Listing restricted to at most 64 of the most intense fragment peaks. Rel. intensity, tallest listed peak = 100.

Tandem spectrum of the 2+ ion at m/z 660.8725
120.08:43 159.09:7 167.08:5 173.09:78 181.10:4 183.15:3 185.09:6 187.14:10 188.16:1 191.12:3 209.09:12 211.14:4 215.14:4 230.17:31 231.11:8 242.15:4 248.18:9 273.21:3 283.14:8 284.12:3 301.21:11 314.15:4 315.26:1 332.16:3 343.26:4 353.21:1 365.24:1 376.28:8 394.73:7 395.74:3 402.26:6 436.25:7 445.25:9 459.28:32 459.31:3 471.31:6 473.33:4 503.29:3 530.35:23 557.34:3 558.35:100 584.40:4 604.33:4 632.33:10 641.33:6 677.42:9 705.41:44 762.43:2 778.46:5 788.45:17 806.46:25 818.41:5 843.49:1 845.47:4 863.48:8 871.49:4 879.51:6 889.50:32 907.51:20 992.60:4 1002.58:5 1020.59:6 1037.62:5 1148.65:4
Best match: [+229.1629]-ATGVFTTLQPG (0.99)
Mods: a TMT 6/10/11-plex tag on the N-terminus
Molecular formula: C57[13C]4H98N13[15N]O18
Precursor error: +1.2 ppm
Bonds covered: 9 of 10
From protein: Fibronectin (FN1, P02751)
Protein positions: 1078-1088
Termini: one end was not made by the enzyme
Order taken from the database: P10-G11
Peaks accounted for: 558.35 (b4), 173.09 (y2), 705.41 (b5), 120.08 (Imm-F), 459.28 (b3), 889.50 (b7-18), 230.17 (intact tag), 806.46 (b6), 530.35 (a4), 907.51 (b7), 788.45 (b6-18), 301.21 (b1), 187.14 (int. TL-28), 677.42 (a5), 283.14 (y3-18), 1020.59 (b8), 879.51 (a7), 402.26 (b2), 778.46 (a6), 1002.58 (b8-18), 242.15 (int. LQ), 1148.65 (b9), 992.60 (a8), 215.14 (int. TL), 273.21 (a1), 284.12 (y3-17)

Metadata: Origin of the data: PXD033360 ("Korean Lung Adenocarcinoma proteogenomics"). Organism of origin: Homo sapiens. Sample conditions: material: lung tissue; clinical group: never-smoker lung adenocarcinoma without EGFR or ALK alteration; extract: tryptic peptides, high-pH reversed-phase fraction, global proteome; fraction: 8. enzyme=trypsin. Tandem mass spectra were obtained on Q Exactive by means of HCD fragmentation.